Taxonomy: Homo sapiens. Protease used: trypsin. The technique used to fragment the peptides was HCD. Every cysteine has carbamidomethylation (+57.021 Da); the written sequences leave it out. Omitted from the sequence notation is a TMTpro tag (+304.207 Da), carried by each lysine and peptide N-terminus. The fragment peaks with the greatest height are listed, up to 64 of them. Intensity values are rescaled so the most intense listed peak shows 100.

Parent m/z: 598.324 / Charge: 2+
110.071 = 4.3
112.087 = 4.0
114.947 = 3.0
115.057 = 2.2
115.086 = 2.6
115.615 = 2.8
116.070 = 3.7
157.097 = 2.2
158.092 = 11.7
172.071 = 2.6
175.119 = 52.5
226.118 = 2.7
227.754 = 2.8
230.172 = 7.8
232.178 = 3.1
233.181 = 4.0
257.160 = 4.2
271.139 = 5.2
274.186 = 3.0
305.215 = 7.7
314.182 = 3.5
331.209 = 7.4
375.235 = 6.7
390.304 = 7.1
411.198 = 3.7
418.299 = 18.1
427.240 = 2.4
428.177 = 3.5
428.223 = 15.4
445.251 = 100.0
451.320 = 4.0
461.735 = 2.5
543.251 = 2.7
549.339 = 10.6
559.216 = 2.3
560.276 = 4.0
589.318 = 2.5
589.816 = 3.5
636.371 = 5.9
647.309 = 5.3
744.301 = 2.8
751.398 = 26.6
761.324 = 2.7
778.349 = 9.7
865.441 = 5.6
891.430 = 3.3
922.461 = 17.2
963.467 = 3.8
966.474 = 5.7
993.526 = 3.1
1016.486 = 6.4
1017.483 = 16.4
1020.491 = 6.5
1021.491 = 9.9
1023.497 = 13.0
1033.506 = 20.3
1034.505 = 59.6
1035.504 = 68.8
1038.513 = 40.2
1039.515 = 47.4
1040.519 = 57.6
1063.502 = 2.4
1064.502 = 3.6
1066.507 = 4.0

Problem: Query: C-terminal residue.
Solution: R, arginine.

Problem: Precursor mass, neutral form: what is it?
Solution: By the relation M = (m/z − 1.00728) × 2, M is 1194.633 Da.

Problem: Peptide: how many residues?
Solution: Its length is 8 residues.

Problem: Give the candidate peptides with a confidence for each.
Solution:
1. LMSDNGVR, confident

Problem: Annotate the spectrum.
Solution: Imm-R-17 at 112.087; int(GV) at 157.097; y1-17 at 158.092; int(NG) at 172.071; y1 at 175.119; y2-17 at 257.160; int(NGV) at 271.139; y2 at 274.186; cleaved tag at 305.215; y3-17 at 314.182; y3 at 331.209; a1 at 390.304; b1 at 418.299; y4-18 at 427.240; y4-17 at 428.223; y4 at 445.251; y5-17 at 543.251; b2 at 549.339; y5 at 560.276; prec-18^2 at 589.318; prec-17^2 at 589.816; b3 at 636.371; y6 at 647.309; b4 at 751.398; y7-17 at 761.324; y7 at 778.349; b5 at 865.441; b6 at 922.461

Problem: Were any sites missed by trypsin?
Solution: Count: 0.

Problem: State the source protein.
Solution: Succinate--CoA ligase [GDP-forming] subunit beta, mitochondrial (SUCLG2, Q96I99), residues 48 to 55.

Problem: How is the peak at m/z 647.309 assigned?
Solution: The peak at m/z 647.309 comes from y6, that is, the last 6 residues (SDNGVR), charge 1+.